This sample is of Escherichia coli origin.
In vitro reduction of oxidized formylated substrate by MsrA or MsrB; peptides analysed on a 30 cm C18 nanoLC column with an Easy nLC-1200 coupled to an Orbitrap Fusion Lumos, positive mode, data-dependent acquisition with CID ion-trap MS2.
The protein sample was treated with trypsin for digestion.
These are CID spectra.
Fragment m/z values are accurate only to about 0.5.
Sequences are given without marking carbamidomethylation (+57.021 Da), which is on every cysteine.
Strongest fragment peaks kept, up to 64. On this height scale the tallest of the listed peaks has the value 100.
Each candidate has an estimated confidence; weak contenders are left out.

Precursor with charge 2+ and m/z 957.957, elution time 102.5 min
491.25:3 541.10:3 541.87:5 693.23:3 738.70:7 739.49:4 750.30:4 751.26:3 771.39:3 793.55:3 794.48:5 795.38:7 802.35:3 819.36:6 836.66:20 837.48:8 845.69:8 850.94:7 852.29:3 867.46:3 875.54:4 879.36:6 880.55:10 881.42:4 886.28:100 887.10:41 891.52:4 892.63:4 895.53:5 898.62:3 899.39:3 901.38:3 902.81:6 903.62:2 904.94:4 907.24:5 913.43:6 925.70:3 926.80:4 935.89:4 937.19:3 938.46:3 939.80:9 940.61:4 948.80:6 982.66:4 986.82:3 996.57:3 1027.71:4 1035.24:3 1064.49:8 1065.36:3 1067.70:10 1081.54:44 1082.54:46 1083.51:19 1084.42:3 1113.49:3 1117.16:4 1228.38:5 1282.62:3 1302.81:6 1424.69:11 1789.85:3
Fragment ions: 491.25 (b4), 794.48 (y13^2+), 802.35 (b7), 850.94 (y14^2+), 867.46 (y7), 901.38 (b8), 996.57 (y8-18), 1113.49 (y9), 1424.69 (y12)
Best candidate: TIIM(diox)PVDVFEM(ox)ELSDK
Estimated confidence: possible, 40%
Observed mass: 1913.899 Da